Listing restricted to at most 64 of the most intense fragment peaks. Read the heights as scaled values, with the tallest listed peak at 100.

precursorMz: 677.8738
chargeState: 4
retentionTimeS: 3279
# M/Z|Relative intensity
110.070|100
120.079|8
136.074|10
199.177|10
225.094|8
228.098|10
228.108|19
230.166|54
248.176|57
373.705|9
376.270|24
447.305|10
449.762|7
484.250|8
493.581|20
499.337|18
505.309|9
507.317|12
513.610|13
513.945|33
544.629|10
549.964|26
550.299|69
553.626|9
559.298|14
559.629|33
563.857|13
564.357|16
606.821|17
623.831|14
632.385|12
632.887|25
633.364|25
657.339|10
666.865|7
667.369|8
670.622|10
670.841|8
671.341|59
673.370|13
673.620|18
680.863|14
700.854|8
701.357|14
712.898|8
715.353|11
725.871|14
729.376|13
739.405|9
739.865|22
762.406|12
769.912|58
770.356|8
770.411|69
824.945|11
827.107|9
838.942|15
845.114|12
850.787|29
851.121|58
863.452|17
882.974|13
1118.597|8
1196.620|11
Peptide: (tmt)-SSWRVVSSIEQK(tmt)TEGAEK(tmt)
Confidence: 0.90
PTMs: a TMT 6/10/11-plex tag on the N-terminus, a TMT 6/10/11-plex tag on K12 and a TMT 6/10/11-plex tag on K18 | Formula: C110[13C]12H201N28[15N]3O37 | Monoisotopic mass: 2707.5113 Da | Error: -16.7 ppm | Share of listed intensity explained: 18% | Bond coverage: 10 of 17 | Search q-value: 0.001 | Neutral mass: 2707.466 Da | Stretches of unproven order: S1-R4, Q11-K12, G15-A16
Peak annotations: 230.166 intact tag | 633.364 y4 | 376.270 y1 | 673.620 precursor-NH3 4+ | 863.452 y6 | 680.863 b10 2+ | 882.974 y12 2+ | 729.376 b4-NH3 | 673.370 precursor-H2O 4+ | 762.406 y5 | 373.705 b4 2+ | 739.405 y9 2+ | 505.309 y2 | 1118.597 b8

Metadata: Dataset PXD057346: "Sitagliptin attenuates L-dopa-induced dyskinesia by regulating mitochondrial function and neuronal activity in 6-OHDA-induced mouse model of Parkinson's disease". Organism(s): Mus musculus. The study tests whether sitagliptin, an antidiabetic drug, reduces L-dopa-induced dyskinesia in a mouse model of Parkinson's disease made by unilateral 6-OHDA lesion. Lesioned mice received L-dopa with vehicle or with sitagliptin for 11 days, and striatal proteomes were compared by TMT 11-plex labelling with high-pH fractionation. Peptides were produced with trypsin as the protease. For these measurements the instrument was Orbitrap Exploris 240 and fragmentation was done by HCD.